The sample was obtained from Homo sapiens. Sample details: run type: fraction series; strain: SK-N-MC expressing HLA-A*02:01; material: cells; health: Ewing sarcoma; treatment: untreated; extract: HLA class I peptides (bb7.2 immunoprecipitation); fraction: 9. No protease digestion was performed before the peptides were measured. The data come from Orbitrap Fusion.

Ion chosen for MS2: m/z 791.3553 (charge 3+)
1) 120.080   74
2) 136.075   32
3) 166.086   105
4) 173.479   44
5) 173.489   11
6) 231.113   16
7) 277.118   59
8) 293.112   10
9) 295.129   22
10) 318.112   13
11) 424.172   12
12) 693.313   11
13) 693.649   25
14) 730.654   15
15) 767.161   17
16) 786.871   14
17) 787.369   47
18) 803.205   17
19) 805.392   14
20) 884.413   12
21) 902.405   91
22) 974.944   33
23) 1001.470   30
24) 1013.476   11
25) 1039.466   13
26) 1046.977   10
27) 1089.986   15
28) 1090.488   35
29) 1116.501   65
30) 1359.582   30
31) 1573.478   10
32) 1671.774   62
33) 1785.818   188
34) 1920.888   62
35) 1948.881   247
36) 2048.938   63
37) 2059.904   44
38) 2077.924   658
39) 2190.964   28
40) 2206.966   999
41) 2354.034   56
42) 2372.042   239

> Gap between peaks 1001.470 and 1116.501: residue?
Observed 115.031, residue mass 115.027, matched to aspartate (D).

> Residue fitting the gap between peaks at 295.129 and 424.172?
Gap of 129.043 observed, consistent with residue mass 129.043 for glutamate (E).

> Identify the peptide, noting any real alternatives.
* DAMIREADVDQDGRVNYEEF (prob. 99%)

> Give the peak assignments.
166.09: y1
295.13: y2
424.17: y3
1013.48: y8
318.11: b3
902.41: b8
1001.47: b9
1116.50: b10
1359.58: b12
1671.77: b15
1785.82: b16
1948.88: b17
974.94: b17^2
2077.92: b18
1039.47: b18^2
2206.97: b19
277.12: y2-18
884.41: b16-18^2
2059.90: b18-18
1920.89: a17
2372.04: precursor
293.11: internal-YE
120.08: Imm-F
136.08: Imm-Y

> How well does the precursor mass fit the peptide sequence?
Calculated m/z 791.3535 implies an error of +2.3 ppm.

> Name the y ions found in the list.
y1, y2, y3 and y8.

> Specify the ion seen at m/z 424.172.
The peak at m/z 424.172 is the ion y3, which here means the last 3 residues (EEF), charge 1+.

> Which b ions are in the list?
b3, b8, b9, b10, b12, b15, b16, b17, b18 and b19.